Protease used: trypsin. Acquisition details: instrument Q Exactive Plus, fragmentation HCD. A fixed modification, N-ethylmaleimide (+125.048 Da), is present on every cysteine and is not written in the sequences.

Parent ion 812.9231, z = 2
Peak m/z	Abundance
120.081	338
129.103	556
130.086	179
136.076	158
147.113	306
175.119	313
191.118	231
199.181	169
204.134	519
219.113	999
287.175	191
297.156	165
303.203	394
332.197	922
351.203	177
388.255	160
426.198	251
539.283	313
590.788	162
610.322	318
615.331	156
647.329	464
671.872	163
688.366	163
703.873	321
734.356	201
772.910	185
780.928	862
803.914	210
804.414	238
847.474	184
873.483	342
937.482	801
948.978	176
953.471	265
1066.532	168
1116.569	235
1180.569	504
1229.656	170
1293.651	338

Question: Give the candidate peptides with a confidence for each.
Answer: FAIINEPFKM(ox)DVGK
Match probability: 0.99

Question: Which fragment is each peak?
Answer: 120.081 [immonium F] | 129.103 [y1-H2O] | 130.086 [y1-NH3] | 147.113 [y1] | 191.118 [a2] | 204.134 [y2] | 219.113 [b2] | 303.203 [y3] | 332.197 [b3] | 590.788 [y10++] | 615.331 [y11-CH4SO++] | 647.329 [y11++] | 671.872 [y12-CH4SO++] | 688.366 [b6] | 703.873 [y12++] | 734.356 [int. PFKM(ox)DV] | 780.928 [precursor-CH4SO++] | 803.914 [precursor-H2O++] | 804.414 [precursor-NH3++] | 873.483 [y8-CH4SO] | 937.482 [y8] | 1066.532 [y9] | 1116.569 [y10-CH4SO] | 1180.569 [y10] | 1229.656 [y11-CH4SO] | 1293.651 [y11]